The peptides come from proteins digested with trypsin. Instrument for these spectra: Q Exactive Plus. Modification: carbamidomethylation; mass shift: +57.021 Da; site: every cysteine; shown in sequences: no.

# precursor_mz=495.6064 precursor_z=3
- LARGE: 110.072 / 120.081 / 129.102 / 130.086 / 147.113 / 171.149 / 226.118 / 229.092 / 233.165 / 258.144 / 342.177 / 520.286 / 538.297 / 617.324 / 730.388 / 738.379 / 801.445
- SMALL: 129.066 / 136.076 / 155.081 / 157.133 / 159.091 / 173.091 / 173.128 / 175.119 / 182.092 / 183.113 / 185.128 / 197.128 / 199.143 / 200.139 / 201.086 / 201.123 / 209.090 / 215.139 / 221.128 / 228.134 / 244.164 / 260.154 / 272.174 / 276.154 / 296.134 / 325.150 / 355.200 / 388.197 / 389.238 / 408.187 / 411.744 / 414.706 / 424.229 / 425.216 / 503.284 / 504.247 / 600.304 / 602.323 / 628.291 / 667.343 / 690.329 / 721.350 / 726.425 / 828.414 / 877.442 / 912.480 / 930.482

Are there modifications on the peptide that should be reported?
The answer is no.

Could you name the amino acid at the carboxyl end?
K, lysine.

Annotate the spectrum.
ion	m/z
y1-H2O	129.102
y1-NH3	130.086
y1	147.113
b2-H2O	182.092
y2-H2O	258.144
y2	276.154
b3-H2O	296.134
int INN	342.177
y3	389.238
b4-H2O	424.229
b4-NH3	425.216
y4	503.284
b5-NH3	538.297
y5-NH3	600.304
y5	617.324
b6-NH3	667.343
b7-NH3	738.379
y7	801.445
y8-H2O	912.480
y8	930.482

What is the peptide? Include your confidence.
QANKLEAINNLEK [very strong]